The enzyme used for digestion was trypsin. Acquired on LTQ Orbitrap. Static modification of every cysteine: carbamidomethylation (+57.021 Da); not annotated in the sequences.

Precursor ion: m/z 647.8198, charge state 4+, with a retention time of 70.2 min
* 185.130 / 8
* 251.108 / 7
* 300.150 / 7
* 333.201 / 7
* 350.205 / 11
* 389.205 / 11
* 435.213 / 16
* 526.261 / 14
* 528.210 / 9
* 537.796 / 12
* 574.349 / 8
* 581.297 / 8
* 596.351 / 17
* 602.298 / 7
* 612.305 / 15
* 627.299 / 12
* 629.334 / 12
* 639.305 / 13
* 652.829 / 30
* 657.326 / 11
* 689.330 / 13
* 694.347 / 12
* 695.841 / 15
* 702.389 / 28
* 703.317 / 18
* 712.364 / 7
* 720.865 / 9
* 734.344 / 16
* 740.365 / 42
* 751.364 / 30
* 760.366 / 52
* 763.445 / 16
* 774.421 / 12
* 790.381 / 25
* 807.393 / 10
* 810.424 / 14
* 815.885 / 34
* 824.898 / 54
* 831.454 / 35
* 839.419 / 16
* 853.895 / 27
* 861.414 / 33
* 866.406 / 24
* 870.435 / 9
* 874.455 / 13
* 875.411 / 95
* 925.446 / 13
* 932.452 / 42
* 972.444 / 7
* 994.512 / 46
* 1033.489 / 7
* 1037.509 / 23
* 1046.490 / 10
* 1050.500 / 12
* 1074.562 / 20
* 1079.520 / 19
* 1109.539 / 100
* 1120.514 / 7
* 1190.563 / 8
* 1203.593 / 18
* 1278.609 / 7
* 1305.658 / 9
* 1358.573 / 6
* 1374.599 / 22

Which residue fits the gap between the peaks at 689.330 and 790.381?
Gap 101.051: threonine (T), residue mass 101.048.

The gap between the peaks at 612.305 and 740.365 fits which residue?
They sit 128.060 apart, and that matches glutamine (Q) (residue mass 128.059).

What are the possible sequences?
VLHFDQVTENTTEK(+14.02)AATYHVDR (good)

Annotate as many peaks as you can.
389.21 → y3
526.26 → b9-H2O^2
537.80 → y9^2
602.30 → y10^2
612.31 → b5
652.83 → y11^2
689.33 → y5
694.35 → y12-H2O^2
740.37 → b6
751.36 → y13-H2O^2
760.37 → y13^2
790.38 → y6
815.89 → y14-H2O^2
824.90 → y14^2
839.42 → b7
861.41 → y7
866.41 → y15-H2O^2
875.41 → y15^2
932.45 → y8
1037.51 → y18-H2O^2
1046.49 → y18^2
1074.56 → y9
1203.59 → y10

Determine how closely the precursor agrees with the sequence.
By calculation the m/z is 647.8239, which means an error of -6.4 ppm.

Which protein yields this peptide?
Serpin B4 (SERPINB4, P48594), residues 56 to 77.